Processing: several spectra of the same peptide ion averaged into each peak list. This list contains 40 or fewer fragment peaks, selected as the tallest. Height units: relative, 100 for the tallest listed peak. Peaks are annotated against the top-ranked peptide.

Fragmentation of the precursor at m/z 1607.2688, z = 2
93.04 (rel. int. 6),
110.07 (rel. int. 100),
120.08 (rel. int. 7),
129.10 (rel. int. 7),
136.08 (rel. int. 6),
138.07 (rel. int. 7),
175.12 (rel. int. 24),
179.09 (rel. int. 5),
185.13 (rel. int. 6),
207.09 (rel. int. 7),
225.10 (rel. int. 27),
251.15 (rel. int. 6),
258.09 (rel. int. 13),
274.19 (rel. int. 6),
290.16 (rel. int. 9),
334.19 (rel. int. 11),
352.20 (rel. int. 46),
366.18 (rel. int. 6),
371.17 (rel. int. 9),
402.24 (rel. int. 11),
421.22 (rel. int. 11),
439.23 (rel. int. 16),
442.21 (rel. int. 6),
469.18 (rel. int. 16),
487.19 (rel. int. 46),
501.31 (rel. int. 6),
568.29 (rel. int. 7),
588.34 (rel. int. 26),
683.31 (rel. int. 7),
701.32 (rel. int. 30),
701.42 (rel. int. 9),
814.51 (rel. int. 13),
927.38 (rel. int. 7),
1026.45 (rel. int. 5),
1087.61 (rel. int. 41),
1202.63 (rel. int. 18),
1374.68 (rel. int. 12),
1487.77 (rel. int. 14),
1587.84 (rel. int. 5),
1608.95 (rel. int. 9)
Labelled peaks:
- 110.07: immonium H
- 120.08: immonium F
- 175.12: y1+
- 185.13: int LA
- 207.09: int HS-H2O
- 225.10: int HS
- 251.15: int LH
- 258.09: int PC(cam)
- 274.19: y2+
- 334.19: b3-H2O+
- 352.20: b3+
- 371.17: int PC(cam)L
- 402.24: y3+
- 421.22: b4-H2O+
- 439.23: b4+
- 442.21: int PC(cam)LA
- 487.19: int HSFD
- 501.31: y4+
- 568.29: b5-H2O+
- 588.34: y5+
- 683.31: b6-H2O+
- 701.32: b6+
- 701.42: y6+
- 814.51: y7+
- 1087.61: y10+
- 1202.63: y11+
- 1374.68: y13+
- 1487.77: y14+
Candidate peptides:
1) TLHSFDPC(cam)LAC(cam)STHVLGDDGSELISVQVR [almost certain]
PTMs: carbamidomethylation on C8 and carbamidomethylation on C11
Calculated monoisotopic mass: 3212.5230 Da
Intensity explained: 86%
Protein match: Hydrogenase-1 large chain (hyaB, P0ACD8)
Location: 569-597
Residues whose order the peaks leave open: T1-H3, F5-D6, P7-V15, G17-D18, G20-E22

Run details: Derived from Escherichia coli. Fragmentation was done with HCD.